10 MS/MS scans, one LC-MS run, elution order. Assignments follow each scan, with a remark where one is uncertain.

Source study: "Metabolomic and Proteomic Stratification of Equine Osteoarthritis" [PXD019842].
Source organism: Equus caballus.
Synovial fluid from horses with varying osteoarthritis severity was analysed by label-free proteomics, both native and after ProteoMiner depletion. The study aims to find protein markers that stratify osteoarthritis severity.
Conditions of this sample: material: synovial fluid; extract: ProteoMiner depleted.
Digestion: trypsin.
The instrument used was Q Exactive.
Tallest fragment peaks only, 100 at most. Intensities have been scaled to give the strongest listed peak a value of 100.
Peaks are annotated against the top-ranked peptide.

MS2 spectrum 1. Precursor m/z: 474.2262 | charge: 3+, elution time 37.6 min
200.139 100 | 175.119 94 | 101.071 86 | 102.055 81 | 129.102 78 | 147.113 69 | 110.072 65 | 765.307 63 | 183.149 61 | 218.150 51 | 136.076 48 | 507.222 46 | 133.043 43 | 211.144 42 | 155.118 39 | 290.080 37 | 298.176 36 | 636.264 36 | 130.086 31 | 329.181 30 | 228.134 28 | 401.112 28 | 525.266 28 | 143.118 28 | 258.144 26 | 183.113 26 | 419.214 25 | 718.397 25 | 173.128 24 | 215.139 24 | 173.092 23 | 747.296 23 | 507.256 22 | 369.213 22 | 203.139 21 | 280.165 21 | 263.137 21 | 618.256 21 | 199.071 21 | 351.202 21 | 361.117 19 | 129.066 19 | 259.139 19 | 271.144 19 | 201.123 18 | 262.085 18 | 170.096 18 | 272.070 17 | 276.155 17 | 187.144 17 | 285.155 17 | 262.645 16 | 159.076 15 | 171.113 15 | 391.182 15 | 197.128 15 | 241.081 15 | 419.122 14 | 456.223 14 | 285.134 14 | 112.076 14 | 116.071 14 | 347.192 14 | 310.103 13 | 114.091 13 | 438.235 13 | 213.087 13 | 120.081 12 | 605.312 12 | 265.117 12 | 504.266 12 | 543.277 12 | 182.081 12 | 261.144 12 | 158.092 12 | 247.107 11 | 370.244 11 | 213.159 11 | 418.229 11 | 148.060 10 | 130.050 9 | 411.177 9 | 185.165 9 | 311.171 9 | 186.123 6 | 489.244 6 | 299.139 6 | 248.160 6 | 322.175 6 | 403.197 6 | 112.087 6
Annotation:
mz,ion
102.055,imm. E
129.102,y1-H2O
130.086,y1-NH3
133.043,imm. C(cam)
147.113,y1
183.149,a2
200.139,y2-H2O
201.123,y2-NH3
211.144,b2
218.150,y2
280.165,b3-H2O
298.176,b3
329.181,y3-H2O
347.192,y3
351.202,b4-H2O
361.117,internal-C(cam)EA
369.213,b4
401.112,internal-EEC(cam)-H2O
419.122,internal-EEC(cam)
438.235,b5-H2O
507.222,y4
525.266,b6-H2O
543.277,b6
618.256,y5-H2O
636.264,y5
747.296,y6-H2O
765.307,y6
Interpretation: PLSASSIEEC(cam)EAK (prob. 0.99)
Matched intensity: 45%
From protein: Plasminogen (PLG, A0A9L0SQ87)
Observed mass: 1419.657 Da

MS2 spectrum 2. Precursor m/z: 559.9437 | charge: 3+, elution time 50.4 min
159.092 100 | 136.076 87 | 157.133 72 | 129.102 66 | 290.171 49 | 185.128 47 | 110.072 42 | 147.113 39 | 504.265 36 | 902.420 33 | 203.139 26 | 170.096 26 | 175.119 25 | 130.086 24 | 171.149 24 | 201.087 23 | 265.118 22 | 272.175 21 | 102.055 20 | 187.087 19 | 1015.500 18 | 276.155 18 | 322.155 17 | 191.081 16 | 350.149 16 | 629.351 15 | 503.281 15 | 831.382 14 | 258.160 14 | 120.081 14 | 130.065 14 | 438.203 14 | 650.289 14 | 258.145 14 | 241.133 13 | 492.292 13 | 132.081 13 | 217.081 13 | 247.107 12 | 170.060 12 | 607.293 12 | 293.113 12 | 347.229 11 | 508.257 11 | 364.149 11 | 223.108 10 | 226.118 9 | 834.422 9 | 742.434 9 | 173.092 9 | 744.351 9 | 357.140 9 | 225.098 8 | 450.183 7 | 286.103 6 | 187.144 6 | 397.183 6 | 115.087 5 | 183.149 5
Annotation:
mz,ion
102.055,imm. E
110.072,imm. H
129.102,y1-H2O
130.086,y1-NH3
136.076,imm. Y
147.113,y1
157.133,a2
159.092,imm. W
173.092,internal-AE-CO
185.128,b2
201.087,internal-AE
225.098,internal-SH
258.145,y2-H2O
265.118,internal-EY-CO
276.155,y2
293.113,internal-EY
322.155,internal-YW-CO
350.149,internal-YW
364.149,internal-AEY
397.183,internal-ASHT
508.257,y9²⁺
607.293,y5
744.351,y6
831.382,y7
902.420,y8
1015.500,y9
Interpretation: LAEYWIASHTTEEK (prob. 0.99)
Matched intensity: 60%
From protein: C4a anaphylatoxin (LOC100059239, A0A9L0R7H5)
Observed mass: 1676.809 Da
Cleavage: one end was not made by the enzyme

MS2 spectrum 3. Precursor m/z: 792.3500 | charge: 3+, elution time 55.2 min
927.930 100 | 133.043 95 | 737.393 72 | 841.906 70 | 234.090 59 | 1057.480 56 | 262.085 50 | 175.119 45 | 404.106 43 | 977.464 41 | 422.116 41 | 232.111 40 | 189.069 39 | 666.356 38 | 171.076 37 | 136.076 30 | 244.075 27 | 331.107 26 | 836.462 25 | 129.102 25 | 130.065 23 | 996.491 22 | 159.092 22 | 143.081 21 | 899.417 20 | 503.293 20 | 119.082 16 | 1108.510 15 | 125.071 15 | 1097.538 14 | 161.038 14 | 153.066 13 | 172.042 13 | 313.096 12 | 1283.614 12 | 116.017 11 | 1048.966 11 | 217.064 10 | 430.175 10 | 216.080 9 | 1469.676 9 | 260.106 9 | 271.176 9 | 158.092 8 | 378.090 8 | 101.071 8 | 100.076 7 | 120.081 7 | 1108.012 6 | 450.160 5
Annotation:
mz,ion
101.071,imm. Q
133.043,a1
136.076,imm. Y
158.092,y1-NH3
159.092,imm. W
175.119,y1
232.111,internal-C(cam)V-CO
234.090,a2
244.075,b2-H2O
260.106,internal-C(cam)V
262.085,b2
271.176,y2-NH3
404.106,b3-H2O
422.116,b3
503.293,y4
666.356,y5
737.393,y6
836.462,y7
841.906,y14²⁺
899.417,y15²⁺
927.930,y16²⁺
977.464,y17²⁺
996.491,y8
1048.966,y18-NH3²⁺
1057.480,y18²⁺
1097.538,y9
1108.012,y19²⁺
1283.614,y10
1469.676,y12
Interpretation: C(cam)TC(cam)VGN(deam)GRGEWTC(cam)VAYSQLR (prob. 0.99)
Matched intensity: 75%
From protein: Fibronectin (FN1, Q28377)
Observed mass: 2374.028 Da

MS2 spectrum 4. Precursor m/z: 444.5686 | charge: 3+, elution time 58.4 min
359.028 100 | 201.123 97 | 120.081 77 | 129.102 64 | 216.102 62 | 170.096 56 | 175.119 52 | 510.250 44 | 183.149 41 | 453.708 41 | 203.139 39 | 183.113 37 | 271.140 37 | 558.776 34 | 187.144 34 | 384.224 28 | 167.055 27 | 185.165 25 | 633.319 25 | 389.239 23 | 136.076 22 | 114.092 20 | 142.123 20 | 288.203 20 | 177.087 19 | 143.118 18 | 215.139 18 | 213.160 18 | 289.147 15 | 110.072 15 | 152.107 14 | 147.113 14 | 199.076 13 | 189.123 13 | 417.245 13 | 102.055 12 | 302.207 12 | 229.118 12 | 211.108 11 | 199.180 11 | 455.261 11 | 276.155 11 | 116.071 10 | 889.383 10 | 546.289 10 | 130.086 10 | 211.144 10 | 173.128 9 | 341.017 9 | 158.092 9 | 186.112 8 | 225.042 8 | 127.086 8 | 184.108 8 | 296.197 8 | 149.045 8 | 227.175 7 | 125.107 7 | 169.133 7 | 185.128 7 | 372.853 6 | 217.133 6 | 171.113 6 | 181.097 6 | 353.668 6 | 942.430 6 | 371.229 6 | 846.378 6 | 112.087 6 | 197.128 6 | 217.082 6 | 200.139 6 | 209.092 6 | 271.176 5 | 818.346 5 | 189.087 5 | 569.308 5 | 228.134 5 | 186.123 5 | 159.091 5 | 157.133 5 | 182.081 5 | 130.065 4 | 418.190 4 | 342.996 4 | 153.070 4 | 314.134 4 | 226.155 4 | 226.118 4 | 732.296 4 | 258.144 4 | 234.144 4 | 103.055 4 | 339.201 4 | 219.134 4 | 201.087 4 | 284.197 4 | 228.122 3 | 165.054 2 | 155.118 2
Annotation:
mz,ion
102.055,imm. E
112.087,imm. R-NH3
158.092,y1-NH3
175.119,y1
187.144,a2
197.128,b2-H2O
215.139,b2
284.197,a3
289.147,y4²⁺
353.668,y5²⁺
372.853,y9³⁺
418.190,y6²⁺
453.708,y7²⁺
510.250,y8²⁺
558.776,y9²⁺
818.346,y6-NH3
889.383,y7-NH3
Interpretation: LTPLAEEMRDR selected as M+1 (prob. 0.85); or something else (prob. 0.15)
Matched intensity: 19%
Observed mass: 1330.684 Da (M+1 peak)

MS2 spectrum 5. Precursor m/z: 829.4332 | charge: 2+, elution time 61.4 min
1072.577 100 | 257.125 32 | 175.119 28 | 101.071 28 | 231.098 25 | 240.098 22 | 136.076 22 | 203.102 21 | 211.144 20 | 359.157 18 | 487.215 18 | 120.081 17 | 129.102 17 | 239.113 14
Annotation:
mz,ion
101.071,imm. Q
175.119,y1
203.102,a2
211.144,internal-PL
231.098,b2
257.125,internal-QQ
359.157,b3
487.215,b4
1072.577,y9
Interpretation: TEQQVPLVLWSSDR (prob. 0.90)
Matched intensity: 76%
From protein: ATPase H+ transporting accessory protein 1 (ATP6AP1, F7DG10)
Observed mass: 1656.852 Da
Cleavage: one end was not made by the enzyme

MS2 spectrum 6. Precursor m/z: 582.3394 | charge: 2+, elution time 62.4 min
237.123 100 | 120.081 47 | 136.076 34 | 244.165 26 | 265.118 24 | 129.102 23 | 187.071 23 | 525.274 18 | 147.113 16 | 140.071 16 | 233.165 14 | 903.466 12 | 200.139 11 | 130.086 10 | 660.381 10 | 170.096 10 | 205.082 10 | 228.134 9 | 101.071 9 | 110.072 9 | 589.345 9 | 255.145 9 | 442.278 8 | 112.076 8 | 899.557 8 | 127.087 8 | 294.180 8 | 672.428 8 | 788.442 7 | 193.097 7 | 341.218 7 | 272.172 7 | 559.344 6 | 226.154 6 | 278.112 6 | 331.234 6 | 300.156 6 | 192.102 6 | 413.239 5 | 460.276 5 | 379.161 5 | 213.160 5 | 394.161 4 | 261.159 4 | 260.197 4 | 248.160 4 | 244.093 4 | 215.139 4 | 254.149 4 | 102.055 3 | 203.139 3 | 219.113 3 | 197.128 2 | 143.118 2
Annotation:
mz,ion
102.055,imm. E
129.102,y1-H2O
130.086,y1-NH3
136.076,imm. Y
147.113,y1
237.123,a2
260.197,y2
265.118,b2
300.156,internal-VEA
331.234,y3
341.218,internal-NII
379.161,b3
413.239,internal-IVEA
460.276,y4
559.344,y5
672.428,y6
899.557,y8
Interpretation: TYNIIVEALK (prob. 0.99)
Matched intensity: 44%
From protein: Fibronectin (FN1, Q28377)
Observed mass: 1162.664 Da
Cleavage: one end was not made by the enzyme

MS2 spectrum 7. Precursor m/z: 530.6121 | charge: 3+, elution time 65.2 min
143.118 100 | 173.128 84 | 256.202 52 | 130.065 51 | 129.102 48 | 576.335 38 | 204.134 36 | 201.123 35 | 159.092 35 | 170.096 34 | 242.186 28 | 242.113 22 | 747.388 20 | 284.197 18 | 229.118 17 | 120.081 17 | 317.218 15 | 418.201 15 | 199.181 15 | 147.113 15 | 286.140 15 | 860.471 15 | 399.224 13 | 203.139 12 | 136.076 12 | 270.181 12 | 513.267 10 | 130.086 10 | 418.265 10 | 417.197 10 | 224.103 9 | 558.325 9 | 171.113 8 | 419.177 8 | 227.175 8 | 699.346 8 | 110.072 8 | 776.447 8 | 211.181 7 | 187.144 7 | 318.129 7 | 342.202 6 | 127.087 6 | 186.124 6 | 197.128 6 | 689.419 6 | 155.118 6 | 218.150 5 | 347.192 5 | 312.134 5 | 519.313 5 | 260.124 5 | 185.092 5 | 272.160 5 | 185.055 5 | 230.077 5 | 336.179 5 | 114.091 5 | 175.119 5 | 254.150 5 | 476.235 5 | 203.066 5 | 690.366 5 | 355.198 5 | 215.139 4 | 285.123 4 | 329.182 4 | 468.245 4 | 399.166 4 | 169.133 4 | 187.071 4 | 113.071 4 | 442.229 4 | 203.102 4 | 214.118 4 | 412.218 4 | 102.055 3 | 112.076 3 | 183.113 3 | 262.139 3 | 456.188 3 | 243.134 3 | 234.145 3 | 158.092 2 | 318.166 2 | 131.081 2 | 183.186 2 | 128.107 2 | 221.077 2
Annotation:
mz,ion
129.102,y1-H2O
130.086,y1-NH3
143.118,a1
147.113,y1
159.092,imm. W
171.113,b1
186.124,y2-H2O
201.123,y4-NH3²⁺
204.134,y2
242.113,internal-GTT-H2O
254.150,internal-LGT-H2O
256.202,a2
260.124,internal-GTT
272.160,internal-LGT
284.197,b2
317.218,y3
399.224,b3
418.265,y4
513.267,b4
519.313,y5
558.325,y6-H2O
576.335,y6
689.419,y7
699.346,b5
776.447,y8
Interpretation: (cam)-LLDNWDSLGTTLGK (prob. 0.75); or something else (prob. 0.25)
Observed mass: 1588.814 Da

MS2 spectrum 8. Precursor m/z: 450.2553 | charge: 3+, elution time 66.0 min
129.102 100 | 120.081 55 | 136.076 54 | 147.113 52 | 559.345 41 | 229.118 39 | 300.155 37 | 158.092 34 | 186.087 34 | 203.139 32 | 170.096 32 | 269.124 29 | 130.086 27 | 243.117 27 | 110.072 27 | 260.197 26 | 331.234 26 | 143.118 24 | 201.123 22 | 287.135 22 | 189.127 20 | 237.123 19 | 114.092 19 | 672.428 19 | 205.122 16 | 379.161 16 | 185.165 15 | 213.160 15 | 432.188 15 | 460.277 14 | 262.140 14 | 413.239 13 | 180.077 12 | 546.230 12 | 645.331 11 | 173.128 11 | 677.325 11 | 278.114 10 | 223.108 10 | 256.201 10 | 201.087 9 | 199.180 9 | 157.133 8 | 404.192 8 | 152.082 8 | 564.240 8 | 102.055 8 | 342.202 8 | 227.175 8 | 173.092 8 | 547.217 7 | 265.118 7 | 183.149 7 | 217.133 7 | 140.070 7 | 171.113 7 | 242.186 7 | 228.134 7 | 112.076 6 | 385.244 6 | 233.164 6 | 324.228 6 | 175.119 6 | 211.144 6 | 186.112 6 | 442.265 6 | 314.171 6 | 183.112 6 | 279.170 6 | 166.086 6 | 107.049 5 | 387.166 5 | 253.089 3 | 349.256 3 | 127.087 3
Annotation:
mz,ion
102.055,imm. E
129.102,y1-H2O
130.086,y1-NH3
136.076,imm. Y
147.113,y1
158.092,a2
186.087,b2
242.186,y2-H2O
260.197,y2
269.124,b3-H2O
287.135,b3
300.155,internal-VEA
314.171,internal-EAL
331.234,y3
342.202,internal-IVE
379.161,internal-TYN
413.239,internal-IVEA
432.188,b4-H2O
442.265,y4-H2O
460.277,y4
546.230,b5-H2O
547.217,b5-NH3
559.345,y5
564.240,b5
672.428,y6
677.325,b6
Interpretation: (cam)-GATYNIIVEALK (prob. 0.70); or something else (prob. 0.30)
Observed mass: 1347.744 Da

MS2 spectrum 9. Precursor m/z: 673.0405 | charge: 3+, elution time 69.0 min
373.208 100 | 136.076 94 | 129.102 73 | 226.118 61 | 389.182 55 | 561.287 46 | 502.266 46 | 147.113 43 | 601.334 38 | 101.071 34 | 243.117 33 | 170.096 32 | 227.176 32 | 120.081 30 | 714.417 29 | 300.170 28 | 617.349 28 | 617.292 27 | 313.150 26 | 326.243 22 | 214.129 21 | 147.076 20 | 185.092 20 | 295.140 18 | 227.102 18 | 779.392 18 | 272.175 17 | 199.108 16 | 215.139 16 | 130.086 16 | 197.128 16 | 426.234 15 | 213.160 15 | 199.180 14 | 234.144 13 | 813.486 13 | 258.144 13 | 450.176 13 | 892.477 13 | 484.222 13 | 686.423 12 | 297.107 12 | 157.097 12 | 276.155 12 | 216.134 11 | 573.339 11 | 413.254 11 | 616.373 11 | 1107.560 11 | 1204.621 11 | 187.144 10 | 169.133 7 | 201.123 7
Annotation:
mz,ion
101.071,imm. Q
129.102,y1-H2O
130.086,y1-NH3
136.076,imm. Y
147.113,y1
157.097,internal-GV
169.133,internal-VP-CO
185.092,internal-PS
197.128,internal-VP
199.108,internal-PE-CO
213.160,internal-LV
226.118,b2
227.102,internal-PE
258.144,y2-H2O
276.155,y2
295.140,internal-PSQ-H2O
313.150,internal-PSQ
326.243,internal-LVL
373.208,y3
389.182,b3
426.234,internal-PSQL
502.266,b4
573.339,a5
601.334,b5
686.423,a6
714.417,b6
779.392,y7
813.486,b7
892.477,y8
1107.560,y10
1204.621,y11
Interpretation: PQYLVLVPSQLYSGVPEK (prob. 0.99)
Matched intensity: 67%
From protein: Pregnancy zone protein (LOC100061763, F6REX3)
Observed mass: 2016.100 Da

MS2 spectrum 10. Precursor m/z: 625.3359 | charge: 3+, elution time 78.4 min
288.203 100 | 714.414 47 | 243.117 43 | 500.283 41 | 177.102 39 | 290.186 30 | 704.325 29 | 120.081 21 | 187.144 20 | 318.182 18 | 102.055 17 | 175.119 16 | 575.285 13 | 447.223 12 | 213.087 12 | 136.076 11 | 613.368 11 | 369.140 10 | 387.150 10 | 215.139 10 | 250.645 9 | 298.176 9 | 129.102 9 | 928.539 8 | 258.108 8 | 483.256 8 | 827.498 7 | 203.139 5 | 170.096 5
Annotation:
mz,ion
102.055,imm. E
120.081,imm. F
175.119,y1
177.102,a1
187.144,internal-TI-CO
213.087,internal-PD
215.139,internal-TI
250.645,y4²⁺
258.108,internal-EQ
288.203,y2
290.186,a2
318.182,b2
369.140,internal-EQE-H2O
387.150,internal-EQE
447.223,b3
483.256,y4-NH3
500.283,y4
575.285,b4
613.368,y5
704.325,b5
714.414,y6
827.498,y7
928.539,y8
Interpretation: (cam)-FLEQELETITIPDLR (prob. 0.75); or something else (prob. 0.25)
Observed mass: 1872.986 Da